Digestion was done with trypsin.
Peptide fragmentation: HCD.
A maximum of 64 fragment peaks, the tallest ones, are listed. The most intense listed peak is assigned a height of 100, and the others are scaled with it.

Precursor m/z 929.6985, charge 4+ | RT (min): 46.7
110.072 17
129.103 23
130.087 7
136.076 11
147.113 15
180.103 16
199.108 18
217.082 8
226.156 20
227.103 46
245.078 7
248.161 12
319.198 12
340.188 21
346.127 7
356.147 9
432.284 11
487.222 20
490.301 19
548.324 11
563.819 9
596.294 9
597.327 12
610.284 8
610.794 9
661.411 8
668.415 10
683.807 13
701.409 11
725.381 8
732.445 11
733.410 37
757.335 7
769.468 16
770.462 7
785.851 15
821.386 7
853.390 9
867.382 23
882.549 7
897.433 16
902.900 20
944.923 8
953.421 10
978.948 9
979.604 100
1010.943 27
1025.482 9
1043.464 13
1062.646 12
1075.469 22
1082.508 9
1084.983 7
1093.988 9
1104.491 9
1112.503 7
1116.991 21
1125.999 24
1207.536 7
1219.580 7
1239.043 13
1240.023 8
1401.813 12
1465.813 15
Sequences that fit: {"KPEEIGAGDQGHM[+15.9949]FGYATDETPELM[+15.9949]PLTHVLATK": "near certain, 99%"}
Mods: oxidation on M13 and oxidation on M25
Elemental formula: C162H251N41O55S2
Monoisotopic mass: 3714.7546 Da
Precursor error: +2.8 ppm
Share of listed intensity explained: 83%
Neutral mass: 3714.765 Da
Order taken from the database: K1-P2, E3-I5, G6-A7, G8-D9, P22-E23, H29-V30
Labelled peaks: 110.072 [imm H]; 129.103 [y1-H2O]; 130.087 [y1-NH3]; 136.076 [imm Y]; 147.113 [y1]; 199.108 [int. TP]; 217.082 [int. TD]; 226.156 [b2]; 227.103 [int. PE]; 245.078 [int. DE]; 248.161 [y2]; 319.198 [y3]; 340.188 [int. PEL]; 346.127 [int. TDE]; 356.147 [int. PEE]; 432.284 [y4]; 487.222 [int. PELM[+15.9949]]; 490.301 [y9++]; 548.324 [int. PLTHV]; 563.819 [y10++]; 597.327 [b5]; 610.284 [b12++]; 668.415 [y6]; 683.807 [b13++]; 701.409 [y13-CH4SO++]; 725.381 [b7]; 733.410 [y13++]; 757.335 [b14++]; 769.468 [y7]; 785.851 [b15++]; 867.382 [b16++]; 882.549 [y8]; 897.433 [b9]; 902.900 [b17++]; 944.923 [b18-NH3++]; 953.421 [b18++]; 979.604 [y9]; 1010.943 [b19++]; 1025.482 [b10]; 1075.469 [b20++]; 1082.508 [b11]; 1116.991 [b21-H2O++]; 1125.999 [b21++]; 1219.580 [b12]; 1239.043 [b23++]; 1401.813 [y13-CH4SO]; 1465.813 [y13]